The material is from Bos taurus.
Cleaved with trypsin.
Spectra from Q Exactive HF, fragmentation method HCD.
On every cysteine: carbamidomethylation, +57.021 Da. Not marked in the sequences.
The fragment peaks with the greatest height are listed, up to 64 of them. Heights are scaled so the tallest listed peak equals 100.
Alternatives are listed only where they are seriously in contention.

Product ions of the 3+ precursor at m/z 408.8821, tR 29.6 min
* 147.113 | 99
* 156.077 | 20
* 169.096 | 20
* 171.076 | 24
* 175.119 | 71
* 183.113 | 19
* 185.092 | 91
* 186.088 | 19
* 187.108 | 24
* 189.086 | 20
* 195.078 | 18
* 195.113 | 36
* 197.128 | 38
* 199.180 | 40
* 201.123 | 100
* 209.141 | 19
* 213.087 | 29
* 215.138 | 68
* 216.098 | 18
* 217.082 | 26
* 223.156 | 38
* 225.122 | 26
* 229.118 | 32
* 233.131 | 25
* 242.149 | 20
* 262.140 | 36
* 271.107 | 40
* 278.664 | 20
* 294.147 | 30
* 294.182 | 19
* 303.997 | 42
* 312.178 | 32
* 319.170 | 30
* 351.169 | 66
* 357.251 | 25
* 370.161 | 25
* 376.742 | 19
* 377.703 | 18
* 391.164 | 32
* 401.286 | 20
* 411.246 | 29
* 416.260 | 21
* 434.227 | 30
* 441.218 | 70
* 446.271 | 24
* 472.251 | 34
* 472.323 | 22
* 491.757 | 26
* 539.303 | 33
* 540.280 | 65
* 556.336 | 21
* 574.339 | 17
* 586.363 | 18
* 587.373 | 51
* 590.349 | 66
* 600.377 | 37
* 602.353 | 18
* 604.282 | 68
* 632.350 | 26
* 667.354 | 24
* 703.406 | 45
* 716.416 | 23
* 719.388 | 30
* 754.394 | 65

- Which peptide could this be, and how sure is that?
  {"IEDLSQQVHR": 0.99}

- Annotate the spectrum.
  175.119  y(1)
215.138  a(2)
225.122  b(2)-H2O
312.178  y(2)
377.703  y(6)++
411.246  y(3)
491.757  y(8)++
539.303  y(4)
667.354  y(5)
754.394  y(6)

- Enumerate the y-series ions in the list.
  y1, y2, y3, y4, y5, y6 and y8.